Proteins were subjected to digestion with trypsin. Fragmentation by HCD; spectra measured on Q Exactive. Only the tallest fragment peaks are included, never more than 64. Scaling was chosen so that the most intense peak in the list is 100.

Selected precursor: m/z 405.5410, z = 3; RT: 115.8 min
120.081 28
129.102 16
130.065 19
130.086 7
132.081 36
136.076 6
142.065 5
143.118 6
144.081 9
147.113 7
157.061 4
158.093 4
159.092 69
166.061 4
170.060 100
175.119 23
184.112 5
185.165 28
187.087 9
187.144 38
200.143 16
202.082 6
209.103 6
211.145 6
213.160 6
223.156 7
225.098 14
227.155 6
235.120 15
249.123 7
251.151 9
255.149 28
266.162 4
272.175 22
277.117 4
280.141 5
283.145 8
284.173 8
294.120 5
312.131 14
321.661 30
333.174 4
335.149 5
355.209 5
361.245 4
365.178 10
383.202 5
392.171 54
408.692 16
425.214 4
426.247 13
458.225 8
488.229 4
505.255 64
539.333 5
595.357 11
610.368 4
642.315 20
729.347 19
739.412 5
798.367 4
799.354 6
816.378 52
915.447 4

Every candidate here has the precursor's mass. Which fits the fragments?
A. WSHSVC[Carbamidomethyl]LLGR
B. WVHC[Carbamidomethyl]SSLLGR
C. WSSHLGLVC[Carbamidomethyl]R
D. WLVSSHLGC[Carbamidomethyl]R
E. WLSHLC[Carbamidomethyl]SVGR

It is D, WLVSSHLGC[Carbamidomethyl]R. Match counts for b and y ions: 1 for A, 1 for B, 2 for C, 12 for D and 3 for E.

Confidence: 99%
Fragment assignments: 175.12 is y(1) | 335.15 is y(2) | 392.17 is y(3) | 505.26 is y(4) | 642.32 is y(5) | 321.66 is y(5)++ | 729.35 is y(6) | 365.18 is y(6)++ | 816.38 is y(7) | 408.69 is y(7)++ | 915.45 is y(8) | 458.23 is y(8)++ | 158.09 is y(1)-NH3 | 488.23 is y(4)-NH3 | 798.37 is y(7)-H2O | 799.35 is y(7)-NH3 | 272.18 is a(2) | 185.17 is int LV-CO | 213.16 is int LV | 223.16 is int HL-CO | 225.10 is int SH | 251.15 is int HL | 294.12 is int SSH-H2O | 312.13 is int SSH | 425.21 is int SSHL | 159.09 is imm W